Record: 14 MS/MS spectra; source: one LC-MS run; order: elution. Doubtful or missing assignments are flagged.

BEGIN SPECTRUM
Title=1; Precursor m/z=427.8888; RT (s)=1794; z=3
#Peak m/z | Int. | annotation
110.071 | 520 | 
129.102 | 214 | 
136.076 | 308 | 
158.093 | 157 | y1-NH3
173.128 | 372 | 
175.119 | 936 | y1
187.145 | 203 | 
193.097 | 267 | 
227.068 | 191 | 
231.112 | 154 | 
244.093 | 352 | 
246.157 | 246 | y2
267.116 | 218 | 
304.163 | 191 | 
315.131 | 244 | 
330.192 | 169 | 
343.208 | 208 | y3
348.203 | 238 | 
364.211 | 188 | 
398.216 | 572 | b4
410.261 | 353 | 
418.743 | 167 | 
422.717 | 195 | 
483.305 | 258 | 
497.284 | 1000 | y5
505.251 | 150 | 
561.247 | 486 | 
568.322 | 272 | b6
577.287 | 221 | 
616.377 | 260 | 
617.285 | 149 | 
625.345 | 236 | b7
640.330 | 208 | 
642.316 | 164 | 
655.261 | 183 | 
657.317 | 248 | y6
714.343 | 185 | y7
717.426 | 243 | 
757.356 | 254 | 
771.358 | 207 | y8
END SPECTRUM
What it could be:
1) RPGSIGGC[+57.0215]AT[-18.0106]PAR 0.90
Calculated monoisotopic mass: 1280.6408 Da
Neutral mass: 1280.645 Da
Stretches of unproven order: R1-S4, A9-T10

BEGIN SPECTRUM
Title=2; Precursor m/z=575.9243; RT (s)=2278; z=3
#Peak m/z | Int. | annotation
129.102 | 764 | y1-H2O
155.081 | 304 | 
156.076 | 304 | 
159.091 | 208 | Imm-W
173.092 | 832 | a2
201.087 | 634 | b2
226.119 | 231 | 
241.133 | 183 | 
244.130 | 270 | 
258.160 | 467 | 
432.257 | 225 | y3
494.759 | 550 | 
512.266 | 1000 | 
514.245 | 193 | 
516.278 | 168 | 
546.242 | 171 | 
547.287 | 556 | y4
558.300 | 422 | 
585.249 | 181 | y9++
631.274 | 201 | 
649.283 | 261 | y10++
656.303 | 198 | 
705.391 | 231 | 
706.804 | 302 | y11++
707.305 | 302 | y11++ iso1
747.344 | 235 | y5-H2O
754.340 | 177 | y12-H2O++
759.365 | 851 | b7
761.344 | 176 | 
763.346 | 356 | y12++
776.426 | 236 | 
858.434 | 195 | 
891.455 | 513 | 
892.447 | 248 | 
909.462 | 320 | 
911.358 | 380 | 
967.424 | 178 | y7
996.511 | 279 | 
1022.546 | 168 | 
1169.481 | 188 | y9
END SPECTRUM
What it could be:
1) AEIDKSDSDW[+31.9898]DREK 0.85
2) none of these 0.15
Calculated monoisotopic mass: 1724.7489 Da
Neutral mass: 1724.751 Da
Stretches of unproven order: A1-E2, S6-D7, S8-W10, R12-K14

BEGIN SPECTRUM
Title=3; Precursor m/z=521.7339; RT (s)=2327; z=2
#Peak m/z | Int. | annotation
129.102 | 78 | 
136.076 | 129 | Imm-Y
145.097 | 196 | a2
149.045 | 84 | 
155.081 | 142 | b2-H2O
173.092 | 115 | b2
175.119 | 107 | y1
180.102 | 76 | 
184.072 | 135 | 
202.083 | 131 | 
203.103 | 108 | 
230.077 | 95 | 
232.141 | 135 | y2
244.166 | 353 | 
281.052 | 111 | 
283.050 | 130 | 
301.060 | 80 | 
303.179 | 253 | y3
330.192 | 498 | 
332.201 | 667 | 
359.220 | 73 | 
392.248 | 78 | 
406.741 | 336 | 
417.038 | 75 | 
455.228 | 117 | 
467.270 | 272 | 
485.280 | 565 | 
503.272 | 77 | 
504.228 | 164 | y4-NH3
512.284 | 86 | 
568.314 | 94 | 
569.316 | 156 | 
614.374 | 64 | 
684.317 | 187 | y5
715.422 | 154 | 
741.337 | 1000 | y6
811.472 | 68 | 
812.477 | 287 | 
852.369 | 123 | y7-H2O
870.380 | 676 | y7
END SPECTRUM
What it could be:
1) ATEGYW[+31.9898]AGR 0.90
Calculated monoisotopic mass: 1041.4516 Da
Neutral mass: 1041.453 Da
Stretches of unproven order: A1-T2, Y5-W6

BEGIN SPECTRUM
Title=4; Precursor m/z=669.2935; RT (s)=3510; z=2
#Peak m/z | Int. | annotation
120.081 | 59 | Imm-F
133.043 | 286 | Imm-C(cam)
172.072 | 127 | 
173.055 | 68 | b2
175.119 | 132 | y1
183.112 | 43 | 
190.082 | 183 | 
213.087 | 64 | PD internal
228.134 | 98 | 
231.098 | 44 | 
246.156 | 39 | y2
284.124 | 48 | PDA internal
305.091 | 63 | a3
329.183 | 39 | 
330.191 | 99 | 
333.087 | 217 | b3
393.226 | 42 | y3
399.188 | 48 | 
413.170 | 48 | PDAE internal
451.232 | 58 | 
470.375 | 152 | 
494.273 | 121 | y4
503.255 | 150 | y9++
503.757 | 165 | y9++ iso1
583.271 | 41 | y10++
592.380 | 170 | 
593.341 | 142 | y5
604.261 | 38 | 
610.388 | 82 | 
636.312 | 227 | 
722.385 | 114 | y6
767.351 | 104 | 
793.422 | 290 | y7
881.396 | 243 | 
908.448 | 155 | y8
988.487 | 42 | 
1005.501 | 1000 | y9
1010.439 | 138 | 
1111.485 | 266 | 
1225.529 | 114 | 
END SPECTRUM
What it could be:
1) DGC[+57.0215]PDAEVTFAR 0.99
Calculated monoisotopic mass: 1336.5718 Da
Neutral mass: 1336.572 Da
Termini: one end was not made by the enzyme
Stretches of unproven order: D1-G2

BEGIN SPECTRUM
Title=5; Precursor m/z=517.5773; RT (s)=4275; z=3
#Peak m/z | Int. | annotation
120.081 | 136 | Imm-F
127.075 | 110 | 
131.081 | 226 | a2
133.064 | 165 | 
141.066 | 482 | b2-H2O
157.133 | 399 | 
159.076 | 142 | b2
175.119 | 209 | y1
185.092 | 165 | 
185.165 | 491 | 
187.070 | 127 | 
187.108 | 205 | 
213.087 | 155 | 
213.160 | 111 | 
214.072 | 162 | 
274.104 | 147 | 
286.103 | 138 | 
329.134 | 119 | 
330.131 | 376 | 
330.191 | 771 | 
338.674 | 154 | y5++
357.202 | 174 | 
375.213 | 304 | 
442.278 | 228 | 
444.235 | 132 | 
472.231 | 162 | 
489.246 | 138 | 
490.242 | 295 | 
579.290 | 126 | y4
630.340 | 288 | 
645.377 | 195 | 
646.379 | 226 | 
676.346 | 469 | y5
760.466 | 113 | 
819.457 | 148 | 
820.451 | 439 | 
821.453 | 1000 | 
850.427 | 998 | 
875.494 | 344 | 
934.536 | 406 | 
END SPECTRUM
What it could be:
1) SAADTAEDLPEQFR selected as M+1 0.85
2) none of these 0.15
Calculated monoisotopic mass: 1548.7056 Da
Neutral mass: 1549.710 Da (M+1 peak)
Stretches of unproven order: S1-A2, A3-L9, E11-F13

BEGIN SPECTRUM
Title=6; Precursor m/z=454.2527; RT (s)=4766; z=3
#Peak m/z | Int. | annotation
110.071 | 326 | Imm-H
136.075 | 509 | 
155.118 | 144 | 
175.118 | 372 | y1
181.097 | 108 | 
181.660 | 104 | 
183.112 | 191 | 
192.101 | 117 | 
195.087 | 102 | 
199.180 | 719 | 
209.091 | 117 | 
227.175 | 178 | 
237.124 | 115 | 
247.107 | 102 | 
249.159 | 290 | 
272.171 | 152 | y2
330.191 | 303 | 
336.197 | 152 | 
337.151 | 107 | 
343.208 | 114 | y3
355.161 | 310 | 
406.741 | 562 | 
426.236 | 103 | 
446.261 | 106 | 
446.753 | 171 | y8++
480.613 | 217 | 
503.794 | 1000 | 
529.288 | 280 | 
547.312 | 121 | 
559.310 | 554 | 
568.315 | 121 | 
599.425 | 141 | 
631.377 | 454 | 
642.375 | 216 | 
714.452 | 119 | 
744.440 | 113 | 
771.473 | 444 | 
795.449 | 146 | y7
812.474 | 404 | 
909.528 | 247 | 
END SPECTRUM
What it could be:
1) SSHRPQRAPAPR selected as M+1 0.70
2) none of these 0.30
Neutral mass: 1359.736 Da (M+1 peak)

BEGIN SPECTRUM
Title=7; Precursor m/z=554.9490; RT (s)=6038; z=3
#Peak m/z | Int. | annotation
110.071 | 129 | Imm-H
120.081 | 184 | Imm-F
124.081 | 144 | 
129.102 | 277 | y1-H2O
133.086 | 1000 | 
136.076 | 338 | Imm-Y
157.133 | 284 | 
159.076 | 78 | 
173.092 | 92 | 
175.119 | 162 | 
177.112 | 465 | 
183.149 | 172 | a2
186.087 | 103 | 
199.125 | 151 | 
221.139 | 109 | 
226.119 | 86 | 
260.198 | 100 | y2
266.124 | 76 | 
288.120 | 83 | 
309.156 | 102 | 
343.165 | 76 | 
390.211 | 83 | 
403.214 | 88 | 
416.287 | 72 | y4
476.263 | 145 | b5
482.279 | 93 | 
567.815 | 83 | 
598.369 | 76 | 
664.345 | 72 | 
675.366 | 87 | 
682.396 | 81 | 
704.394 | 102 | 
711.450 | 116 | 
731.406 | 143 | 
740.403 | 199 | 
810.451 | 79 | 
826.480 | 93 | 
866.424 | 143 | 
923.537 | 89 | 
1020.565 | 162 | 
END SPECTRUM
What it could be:
1) PIAGHMFTNYDGVLK 0.60
2) none of these 0.40
Neutral mass: 1661.825 Da

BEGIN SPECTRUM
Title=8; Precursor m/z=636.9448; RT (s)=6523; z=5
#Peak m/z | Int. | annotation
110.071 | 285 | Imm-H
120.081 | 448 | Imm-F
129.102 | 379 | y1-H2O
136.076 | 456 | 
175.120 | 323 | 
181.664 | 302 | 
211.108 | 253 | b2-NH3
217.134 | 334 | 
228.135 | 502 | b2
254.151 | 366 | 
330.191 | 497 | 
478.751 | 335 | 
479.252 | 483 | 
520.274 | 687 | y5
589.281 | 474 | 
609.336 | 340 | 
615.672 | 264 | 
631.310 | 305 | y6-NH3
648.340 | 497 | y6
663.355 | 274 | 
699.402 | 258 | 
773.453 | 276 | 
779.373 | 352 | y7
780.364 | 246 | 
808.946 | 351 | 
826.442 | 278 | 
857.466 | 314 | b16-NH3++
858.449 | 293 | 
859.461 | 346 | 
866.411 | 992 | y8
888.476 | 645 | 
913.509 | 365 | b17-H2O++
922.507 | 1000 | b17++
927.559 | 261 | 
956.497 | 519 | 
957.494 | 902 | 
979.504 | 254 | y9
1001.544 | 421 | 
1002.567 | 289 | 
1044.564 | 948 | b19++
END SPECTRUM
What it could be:
1) VQAITRPDGKPIEHTSIPFLISMQGTSQK selected as M+1 0.90
Calculated monoisotopic mass: 3178.6809 Da
Neutral mass: 3179.688 Da (M+1 peak)
Stretches of unproven order: V1-Q2, A3-I17, P18-F19, G25-K29

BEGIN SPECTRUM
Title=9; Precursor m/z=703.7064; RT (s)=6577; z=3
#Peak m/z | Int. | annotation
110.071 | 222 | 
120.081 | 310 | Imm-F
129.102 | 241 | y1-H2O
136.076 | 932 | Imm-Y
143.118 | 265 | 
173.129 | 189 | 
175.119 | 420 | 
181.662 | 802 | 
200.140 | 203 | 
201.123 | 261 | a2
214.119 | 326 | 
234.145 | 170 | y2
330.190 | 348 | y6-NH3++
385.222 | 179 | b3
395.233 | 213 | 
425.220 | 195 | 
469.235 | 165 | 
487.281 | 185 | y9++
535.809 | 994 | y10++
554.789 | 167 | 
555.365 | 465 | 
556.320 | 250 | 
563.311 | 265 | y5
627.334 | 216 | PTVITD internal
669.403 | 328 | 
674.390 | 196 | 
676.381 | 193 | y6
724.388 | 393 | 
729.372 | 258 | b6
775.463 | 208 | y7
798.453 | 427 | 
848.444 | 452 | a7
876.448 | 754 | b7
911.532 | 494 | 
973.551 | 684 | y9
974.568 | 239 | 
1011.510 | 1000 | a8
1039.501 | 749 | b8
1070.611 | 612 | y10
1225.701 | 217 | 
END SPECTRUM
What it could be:
1) LDRPGW[+3.9949]FYPPTVITDISK 0.85
2) none of these 0.15
Calculated monoisotopic mass: 2108.0942 Da
Neutral mass: 2108.097 Da
Stretches of unproven order: L1-R3, P4-W6, P10-T11, T14-I16, S17-K18

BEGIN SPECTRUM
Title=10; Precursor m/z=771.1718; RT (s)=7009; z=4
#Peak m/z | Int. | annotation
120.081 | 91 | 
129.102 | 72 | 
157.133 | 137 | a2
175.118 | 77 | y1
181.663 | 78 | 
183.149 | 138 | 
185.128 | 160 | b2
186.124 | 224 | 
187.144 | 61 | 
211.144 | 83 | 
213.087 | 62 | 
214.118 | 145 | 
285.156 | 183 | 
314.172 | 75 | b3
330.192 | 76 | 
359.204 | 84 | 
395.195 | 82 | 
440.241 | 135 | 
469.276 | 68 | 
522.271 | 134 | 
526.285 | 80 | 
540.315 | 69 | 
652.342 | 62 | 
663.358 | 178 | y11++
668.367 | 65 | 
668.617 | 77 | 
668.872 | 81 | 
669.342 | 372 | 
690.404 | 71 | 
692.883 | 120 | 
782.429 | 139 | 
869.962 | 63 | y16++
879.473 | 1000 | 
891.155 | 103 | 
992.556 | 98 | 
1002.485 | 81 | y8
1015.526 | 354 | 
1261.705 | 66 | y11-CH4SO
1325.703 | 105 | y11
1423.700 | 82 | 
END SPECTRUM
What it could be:
1) LAEPPPGSGLKPVVGDAGLPILGHM[+15.9949]IEMLR selected as M+1 0.35
2) LAEPPPGSGLKPVVGDAGLPILGHMIEM[+15.9949]LR selected as M+1 0.25
3) none of these 0.40
Neutral mass: 3080.658 Da (M+1 peak)

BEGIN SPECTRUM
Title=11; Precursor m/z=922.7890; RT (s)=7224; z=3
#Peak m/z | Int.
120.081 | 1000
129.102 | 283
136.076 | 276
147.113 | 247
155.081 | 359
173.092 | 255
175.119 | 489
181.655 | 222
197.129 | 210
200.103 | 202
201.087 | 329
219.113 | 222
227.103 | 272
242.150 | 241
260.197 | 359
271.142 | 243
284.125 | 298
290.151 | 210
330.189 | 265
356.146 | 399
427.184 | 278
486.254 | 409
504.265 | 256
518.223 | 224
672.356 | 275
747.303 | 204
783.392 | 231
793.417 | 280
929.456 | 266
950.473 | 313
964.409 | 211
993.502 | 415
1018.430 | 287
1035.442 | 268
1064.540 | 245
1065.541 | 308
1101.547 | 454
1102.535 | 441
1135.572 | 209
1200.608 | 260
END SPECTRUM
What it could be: no peptide assigned
Neutral mass: 2765.345 Da

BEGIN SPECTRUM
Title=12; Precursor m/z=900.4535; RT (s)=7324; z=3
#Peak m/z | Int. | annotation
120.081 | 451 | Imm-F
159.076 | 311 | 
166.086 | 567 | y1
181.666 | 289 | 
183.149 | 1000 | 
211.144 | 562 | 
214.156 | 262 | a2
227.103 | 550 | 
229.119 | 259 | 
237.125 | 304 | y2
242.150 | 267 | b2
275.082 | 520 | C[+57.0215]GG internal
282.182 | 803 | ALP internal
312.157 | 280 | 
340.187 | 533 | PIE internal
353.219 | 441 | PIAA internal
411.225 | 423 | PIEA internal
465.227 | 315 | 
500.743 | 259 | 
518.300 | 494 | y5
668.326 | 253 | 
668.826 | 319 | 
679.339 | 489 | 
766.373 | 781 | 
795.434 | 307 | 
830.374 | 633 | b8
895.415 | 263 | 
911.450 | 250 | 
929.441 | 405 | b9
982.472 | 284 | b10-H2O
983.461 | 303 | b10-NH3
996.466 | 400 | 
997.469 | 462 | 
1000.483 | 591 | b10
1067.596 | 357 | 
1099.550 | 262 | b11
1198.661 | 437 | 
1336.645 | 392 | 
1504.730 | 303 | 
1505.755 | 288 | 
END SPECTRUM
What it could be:
1) QIVMGDADVAVC[+57.0215]GGVEGPIEALPIAAF 0.90
Calculated monoisotopic mass: 2698.3346 Da
Neutral mass: 2698.339 Da
Termini: one end was not made by the enzyme
Stretches of unproven order: Q1-I2, V3-D8, C12-L22, P23-A25

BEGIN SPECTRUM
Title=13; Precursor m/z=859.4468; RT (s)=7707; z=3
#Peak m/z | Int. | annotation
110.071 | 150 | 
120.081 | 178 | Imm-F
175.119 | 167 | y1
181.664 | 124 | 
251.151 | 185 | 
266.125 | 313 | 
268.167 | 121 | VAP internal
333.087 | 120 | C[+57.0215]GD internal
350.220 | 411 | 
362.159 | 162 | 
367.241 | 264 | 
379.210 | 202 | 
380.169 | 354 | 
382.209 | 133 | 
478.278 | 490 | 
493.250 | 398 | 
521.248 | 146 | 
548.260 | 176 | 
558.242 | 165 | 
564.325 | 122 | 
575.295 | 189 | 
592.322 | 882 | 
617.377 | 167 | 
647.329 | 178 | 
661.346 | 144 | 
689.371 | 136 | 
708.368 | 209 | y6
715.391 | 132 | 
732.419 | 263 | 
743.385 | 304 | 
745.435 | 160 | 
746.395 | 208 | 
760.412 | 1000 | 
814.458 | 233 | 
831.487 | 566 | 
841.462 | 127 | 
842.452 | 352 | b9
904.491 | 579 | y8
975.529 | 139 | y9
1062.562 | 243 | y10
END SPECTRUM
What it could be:
1) GVAPDALFALLC[+57.0215]GDLSAPVTFAVDR selected as M+1 0.90
Calculated monoisotopic mass: 2574.3152 Da
Neutral mass: 2575.319 Da (M+1 peak)
Stretches of unproven order: G1-A9, L10-L15, P18-V19, T20-D24

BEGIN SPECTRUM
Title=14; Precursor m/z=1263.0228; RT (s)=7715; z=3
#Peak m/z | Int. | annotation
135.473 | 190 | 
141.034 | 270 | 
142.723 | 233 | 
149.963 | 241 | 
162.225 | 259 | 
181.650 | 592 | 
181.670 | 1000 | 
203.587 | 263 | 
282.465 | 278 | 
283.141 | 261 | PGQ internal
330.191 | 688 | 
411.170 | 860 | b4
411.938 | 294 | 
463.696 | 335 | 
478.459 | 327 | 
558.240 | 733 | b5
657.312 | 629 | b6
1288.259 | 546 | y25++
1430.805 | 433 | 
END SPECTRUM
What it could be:
1) C[+39.9949]APVFVMAAPGQPLPTLPVPVLRDELPGLGPLPATGR 0.35
2) none of these 0.65
Neutral mass: 3786.047 Da

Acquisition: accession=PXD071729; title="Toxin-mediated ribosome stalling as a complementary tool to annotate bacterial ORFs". Source species: Mycobacterium tuberculosis H37Rv. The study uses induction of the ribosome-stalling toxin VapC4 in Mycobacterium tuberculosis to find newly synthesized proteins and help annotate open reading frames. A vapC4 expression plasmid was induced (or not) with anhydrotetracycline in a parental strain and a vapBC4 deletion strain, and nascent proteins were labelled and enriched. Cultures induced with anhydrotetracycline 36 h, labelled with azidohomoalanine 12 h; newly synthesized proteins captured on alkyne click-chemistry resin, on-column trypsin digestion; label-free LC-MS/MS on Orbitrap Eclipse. Digestion enzyme: trypsin. Measured on Orbitrap Eclipse.